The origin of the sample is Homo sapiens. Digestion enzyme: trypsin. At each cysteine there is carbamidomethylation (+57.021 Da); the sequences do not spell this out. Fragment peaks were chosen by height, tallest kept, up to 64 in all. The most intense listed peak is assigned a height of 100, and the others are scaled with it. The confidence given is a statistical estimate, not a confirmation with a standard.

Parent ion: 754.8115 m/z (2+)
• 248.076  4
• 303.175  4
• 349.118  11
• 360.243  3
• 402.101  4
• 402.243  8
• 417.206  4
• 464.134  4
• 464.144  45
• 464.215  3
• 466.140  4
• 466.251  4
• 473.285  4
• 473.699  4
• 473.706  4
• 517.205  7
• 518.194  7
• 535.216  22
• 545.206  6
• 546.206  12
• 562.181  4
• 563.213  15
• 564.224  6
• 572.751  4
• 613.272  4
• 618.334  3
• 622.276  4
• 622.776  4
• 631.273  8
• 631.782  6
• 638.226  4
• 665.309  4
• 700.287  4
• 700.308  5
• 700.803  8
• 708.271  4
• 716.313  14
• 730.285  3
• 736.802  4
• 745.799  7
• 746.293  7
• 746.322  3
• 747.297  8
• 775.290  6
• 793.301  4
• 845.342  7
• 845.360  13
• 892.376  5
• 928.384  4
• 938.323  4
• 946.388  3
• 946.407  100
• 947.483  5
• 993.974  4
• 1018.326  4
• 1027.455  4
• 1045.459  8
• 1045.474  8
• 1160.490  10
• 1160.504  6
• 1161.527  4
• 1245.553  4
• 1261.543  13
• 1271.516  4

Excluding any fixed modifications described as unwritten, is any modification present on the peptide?
Affirmative: phosphorylation on Y8.

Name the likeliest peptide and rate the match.
SCTDVTEY(ph)AVQR, probability 0.99

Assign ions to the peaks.
303.175 → y2
402.243 → y3
473.285 → y4
716.313 → y5
845.360 → y6
946.407 → y7
473.706 → y7++
1045.474 → y8
1160.504 → y9
1261.543 → y10
631.273 → y10++
349.118 → b3
464.144 → b4
563.213 → b5
793.301 → b7
928.384 → y7-H2O
1027.455 → y8-H2O
622.276 → y10-H2O++
545.206 → b5-H2O
775.290 → b7-H2O
1018.326 → b8-H2O
535.216 → a5
745.799 → precursor-H2O++
746.293 → precursor-NH3++
622.776 → y10-H2O++ 13C

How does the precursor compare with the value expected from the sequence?
Taking 754.8080 as the calculated m/z, the error equals +4.7 ppm.

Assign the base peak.
The peak at m/z 946.407 is assigned to y7, which represents the last 7 residues (TEYAVQR), charge 1+.